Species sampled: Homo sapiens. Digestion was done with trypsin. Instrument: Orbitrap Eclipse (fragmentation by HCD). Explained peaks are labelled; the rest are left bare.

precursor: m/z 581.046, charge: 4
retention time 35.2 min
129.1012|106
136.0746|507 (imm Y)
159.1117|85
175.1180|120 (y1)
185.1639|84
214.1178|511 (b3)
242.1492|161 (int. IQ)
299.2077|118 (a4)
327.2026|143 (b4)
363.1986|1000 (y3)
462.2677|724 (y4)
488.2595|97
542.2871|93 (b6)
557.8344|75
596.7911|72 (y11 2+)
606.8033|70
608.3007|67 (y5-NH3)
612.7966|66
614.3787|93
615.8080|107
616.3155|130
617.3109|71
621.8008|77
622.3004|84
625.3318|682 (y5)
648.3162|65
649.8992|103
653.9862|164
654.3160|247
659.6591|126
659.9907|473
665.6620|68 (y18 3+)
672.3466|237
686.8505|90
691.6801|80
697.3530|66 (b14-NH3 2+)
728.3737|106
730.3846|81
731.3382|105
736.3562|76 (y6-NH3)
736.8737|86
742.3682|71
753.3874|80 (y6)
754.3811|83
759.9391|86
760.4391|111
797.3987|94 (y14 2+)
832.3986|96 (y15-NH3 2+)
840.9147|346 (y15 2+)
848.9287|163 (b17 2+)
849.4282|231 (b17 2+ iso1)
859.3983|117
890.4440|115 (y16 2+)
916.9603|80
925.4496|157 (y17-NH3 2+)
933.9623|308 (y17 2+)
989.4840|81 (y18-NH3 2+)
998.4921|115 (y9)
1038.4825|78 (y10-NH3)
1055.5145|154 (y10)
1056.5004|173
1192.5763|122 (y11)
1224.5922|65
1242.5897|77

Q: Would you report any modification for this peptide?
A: None.

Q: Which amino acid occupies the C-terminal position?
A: That is arginine (R).

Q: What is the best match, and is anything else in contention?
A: GGVIQSVSSWKHGSGTQYVSTR
Confidence: 99%